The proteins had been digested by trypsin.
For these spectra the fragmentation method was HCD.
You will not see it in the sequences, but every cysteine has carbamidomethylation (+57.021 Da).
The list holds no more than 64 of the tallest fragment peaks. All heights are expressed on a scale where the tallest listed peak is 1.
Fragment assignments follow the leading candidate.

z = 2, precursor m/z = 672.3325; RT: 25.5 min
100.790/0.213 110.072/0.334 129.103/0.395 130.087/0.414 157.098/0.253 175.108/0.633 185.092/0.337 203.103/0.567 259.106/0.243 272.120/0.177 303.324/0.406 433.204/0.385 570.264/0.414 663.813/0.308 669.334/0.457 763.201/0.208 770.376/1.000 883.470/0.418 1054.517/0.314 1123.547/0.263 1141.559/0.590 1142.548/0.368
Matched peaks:
  433.20 y4
  570.26 y5 +H
  669.33 y6 +V
  770.38 y7 +T
  883.47 y8 +L
  1054.52 y10 +GN
  1141.56 y11 +S
  203.10 b2 +TT
  129.10 y1-H2O
  130.09 y1-NH3
  1123.55 y11-H2O
  185.09 b2-H2O
  272.12 b3-H2O
  175.11 a2
  663.81 p-NH3²⁺
  259.11 internal SGN
  110.07 imm H
What it could be: {"TTSGNLTVHDGNK": "99%"}
Modifications: none | Calculated monoisotopic mass: 1342.6477 Da | Precursor error: +2.0 ppm | Stretches of unproven order: G4-N5, D10-K13